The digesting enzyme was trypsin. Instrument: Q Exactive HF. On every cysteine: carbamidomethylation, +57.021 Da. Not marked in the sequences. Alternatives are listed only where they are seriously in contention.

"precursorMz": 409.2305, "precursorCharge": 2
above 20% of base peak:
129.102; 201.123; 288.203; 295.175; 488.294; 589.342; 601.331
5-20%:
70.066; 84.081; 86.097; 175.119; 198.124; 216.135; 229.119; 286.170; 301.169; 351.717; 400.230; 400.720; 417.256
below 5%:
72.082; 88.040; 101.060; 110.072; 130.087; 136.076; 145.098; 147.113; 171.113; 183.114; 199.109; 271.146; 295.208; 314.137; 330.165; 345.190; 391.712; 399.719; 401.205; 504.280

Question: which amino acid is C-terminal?
Arginine, written R.

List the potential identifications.
DLTANKR - almost certain, 98%

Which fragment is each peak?
84.08	immonium K-NH3
86.10	immonium L/I
88.04	a1
175.12	y1
201.12	a2
229.12	b2
286.17	y5-H2O++
295.18	y5++
330.17	b3
351.72	y6++
400.23	p-H2O++
400.72	p-NH3++
401.21	b4
417.26	y3
488.29	y4
589.34	y5

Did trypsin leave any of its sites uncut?
Count: 1. Location: after K6.

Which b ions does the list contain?
b2, b3 and b4.